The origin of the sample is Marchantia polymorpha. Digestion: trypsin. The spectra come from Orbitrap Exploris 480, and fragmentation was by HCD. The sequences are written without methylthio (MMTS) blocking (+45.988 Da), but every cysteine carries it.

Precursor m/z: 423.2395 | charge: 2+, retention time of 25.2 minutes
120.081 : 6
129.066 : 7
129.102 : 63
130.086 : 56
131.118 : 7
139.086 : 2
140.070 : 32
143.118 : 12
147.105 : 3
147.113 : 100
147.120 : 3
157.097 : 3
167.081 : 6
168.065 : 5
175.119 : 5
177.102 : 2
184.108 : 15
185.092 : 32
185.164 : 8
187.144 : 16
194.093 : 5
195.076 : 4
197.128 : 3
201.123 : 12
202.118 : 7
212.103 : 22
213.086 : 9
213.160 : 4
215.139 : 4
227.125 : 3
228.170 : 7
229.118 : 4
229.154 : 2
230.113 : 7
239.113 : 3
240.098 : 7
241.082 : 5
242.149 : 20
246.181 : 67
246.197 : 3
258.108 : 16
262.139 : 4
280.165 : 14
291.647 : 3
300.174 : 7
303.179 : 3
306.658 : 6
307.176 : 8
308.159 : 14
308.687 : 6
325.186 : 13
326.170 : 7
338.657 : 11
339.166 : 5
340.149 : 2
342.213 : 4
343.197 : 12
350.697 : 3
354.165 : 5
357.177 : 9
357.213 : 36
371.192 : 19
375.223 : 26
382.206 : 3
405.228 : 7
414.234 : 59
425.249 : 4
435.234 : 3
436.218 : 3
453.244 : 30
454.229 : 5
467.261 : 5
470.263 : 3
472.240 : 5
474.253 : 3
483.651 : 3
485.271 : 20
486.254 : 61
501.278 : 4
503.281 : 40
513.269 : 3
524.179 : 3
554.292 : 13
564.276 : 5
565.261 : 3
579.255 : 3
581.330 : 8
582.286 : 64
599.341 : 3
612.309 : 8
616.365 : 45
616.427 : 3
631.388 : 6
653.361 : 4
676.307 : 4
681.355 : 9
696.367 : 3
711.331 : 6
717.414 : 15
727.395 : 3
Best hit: QTLQEVK
Estimated confidence: 99%
Modifications: none; Calculated mass: 844.4654 Da; Intensity explained: 72%; Bonds covered: 6 of 6; Protein match: Transmembrane protein (Mp_6g14800, A0AAF6BS42); Location: 392-398; Residues the ladder does not order: none
Fragment assignments:
y1-H2O 129.102
y1-NH3 130.086
y1 147.113
int TL-CO 187.144
int TL-H2O 197.128
int EV-CO 201.123
a2 202.118
b2-H2O 212.103
b2-NH3 213.086
int TL 215.139
y2-H2O 228.170
int EV 229.118
y2-NH3 229.154
b2 230.113
int QE-H2O 240.098
int LQ 242.149
y2 246.181
int QE 258.108
y5-NH3^2+ 300.174
y5^2+ 308.687
b3-H2O 325.186
b3-NH3 326.170
int QEV-H2O 339.166
b3 343.197
y6-NH3^2+ 350.697
int QEV 357.177
y3-H2O 357.213
int LQE 371.192
y3 375.223
parent-H2O^2+ 414.234
b4-H2O 453.244
b4-NH3 454.229
int LQEV 470.263
int TLQE 472.240
y4-H2O 485.271
y4-NH3 486.254
y4 503.281
b5-H2O 582.286
y5-NH3 599.341
y5 616.365
b6-H2O 681.355
y6 717.414